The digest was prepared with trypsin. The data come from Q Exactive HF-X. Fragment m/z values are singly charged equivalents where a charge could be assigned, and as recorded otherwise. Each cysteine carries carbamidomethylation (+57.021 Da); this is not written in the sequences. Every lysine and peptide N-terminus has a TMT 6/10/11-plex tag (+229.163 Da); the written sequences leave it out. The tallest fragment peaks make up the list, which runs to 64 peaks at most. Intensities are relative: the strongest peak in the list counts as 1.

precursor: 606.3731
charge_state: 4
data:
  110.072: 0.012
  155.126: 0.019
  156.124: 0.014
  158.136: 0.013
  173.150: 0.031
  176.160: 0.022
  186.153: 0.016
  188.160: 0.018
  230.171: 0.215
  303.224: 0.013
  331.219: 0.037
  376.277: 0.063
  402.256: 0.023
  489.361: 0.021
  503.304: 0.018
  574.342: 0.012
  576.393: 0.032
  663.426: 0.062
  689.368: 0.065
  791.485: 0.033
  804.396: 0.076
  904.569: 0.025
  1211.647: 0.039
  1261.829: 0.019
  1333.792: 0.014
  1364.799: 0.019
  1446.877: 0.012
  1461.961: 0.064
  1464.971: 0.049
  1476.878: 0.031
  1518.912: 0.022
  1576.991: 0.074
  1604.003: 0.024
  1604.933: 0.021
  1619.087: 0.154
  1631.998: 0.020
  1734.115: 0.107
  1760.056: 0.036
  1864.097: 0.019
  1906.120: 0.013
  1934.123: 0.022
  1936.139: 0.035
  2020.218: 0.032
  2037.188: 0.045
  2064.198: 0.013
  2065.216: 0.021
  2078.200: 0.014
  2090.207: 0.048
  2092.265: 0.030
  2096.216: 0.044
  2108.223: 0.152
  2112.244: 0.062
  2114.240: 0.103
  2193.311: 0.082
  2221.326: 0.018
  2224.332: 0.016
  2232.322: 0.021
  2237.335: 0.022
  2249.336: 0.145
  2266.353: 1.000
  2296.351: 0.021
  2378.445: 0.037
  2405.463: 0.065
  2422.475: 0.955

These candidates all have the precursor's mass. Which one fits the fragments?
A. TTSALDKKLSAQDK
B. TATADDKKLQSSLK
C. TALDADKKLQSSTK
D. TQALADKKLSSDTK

Final answer: B, TATADDKKLQSSLK. Number of matched b and y ions: 3 for A, 20 for B, 4 for C and 3 for D.

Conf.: 0.99
Annotated peaks:
whole tag: 230.171
a1: 303.224
b1: 331.219
y1: 376.277
b2: 402.256
y2: 489.361
b3: 503.304
b4: 574.342
y3: 576.393
y4: 663.426
b5: 689.368
y5: 791.485
b6: 804.396
y6: 904.569
y7: 1261.829
b8: 1518.912
a9: 1604.003
y8: 1619.087
b9: 1631.998
y9: 1734.115
b10: 1760.056
a12: 1906.120
b12: 1934.123
y13: 2092.265
parent: 2422.475